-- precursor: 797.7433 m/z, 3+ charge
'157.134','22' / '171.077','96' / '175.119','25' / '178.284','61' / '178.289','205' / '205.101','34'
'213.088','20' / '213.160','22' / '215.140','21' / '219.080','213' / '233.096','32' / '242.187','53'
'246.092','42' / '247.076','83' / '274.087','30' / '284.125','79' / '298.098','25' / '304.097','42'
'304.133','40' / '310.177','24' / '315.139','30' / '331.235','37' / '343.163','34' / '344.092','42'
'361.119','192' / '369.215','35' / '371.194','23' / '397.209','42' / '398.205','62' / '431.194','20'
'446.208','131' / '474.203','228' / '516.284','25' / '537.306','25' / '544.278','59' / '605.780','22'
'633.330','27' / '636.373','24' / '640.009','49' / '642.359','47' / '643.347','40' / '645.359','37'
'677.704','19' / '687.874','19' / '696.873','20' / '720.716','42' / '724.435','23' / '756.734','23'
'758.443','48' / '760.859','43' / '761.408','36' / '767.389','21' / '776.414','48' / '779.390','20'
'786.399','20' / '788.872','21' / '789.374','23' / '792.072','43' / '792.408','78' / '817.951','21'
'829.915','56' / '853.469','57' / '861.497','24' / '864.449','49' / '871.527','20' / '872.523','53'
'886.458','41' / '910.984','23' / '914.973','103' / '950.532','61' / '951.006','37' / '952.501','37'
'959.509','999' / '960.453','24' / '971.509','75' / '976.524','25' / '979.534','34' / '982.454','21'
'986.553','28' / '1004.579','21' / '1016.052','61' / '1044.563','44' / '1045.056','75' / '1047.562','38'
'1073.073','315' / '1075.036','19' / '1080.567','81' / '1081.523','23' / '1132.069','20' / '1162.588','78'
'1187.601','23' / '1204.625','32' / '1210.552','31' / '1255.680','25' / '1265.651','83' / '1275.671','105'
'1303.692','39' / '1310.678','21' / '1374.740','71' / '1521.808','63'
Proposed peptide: DMGGLPDALFVIDADHE[Methyl]HIAIK 85%
Modified residues: methylation on E17 | Precursor mass error: +5.9 ppm | Bonds covered: 16 of 21 | Organism: Escherichia coli | Observed mass: 2390.208 Da
Ion assignments:
- internal PD, 213.088
- internal VI, 213.160
- a2, 219.080
- y2-18, 242.187
- internal MGG, 246.092
- b2, 247.076
- internal PDA, 284.125
- b3, 304.097
- y3, 331.235
- b4, 361.119
- internal LPDA, 397.209
- a5, 446.208
- b5, 474.203
- internal PDALF, 544.278
- internal PDALFV, 643.347
- y12^2+, 687.874
- y6, 724.435
- y13^2+, 761.408
- p-17^3+, 792.072
- p-17^3+ isotope, 792.408
- y14^2+, 817.951
- y15^2+, 853.469
- y7, 861.497
- y16^2+, 910.984
- y17^2+, 959.509
- y8, 976.524
- y18^2+, 1016.052
- y19^2+, 1044.563
- y19^2+ isotope, 1045.056
- y9, 1047.562
- y20^2+, 1073.073
- y10, 1162.588
- y11, 1275.671
- y12, 1374.740
- y13, 1521.808

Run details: This sample is of Escherichia coli origin. Proteins were proteolysed with trypsin. The mass spectrometer used was Orbitrap Fusion Lumos, with HCD as the fragmentation method.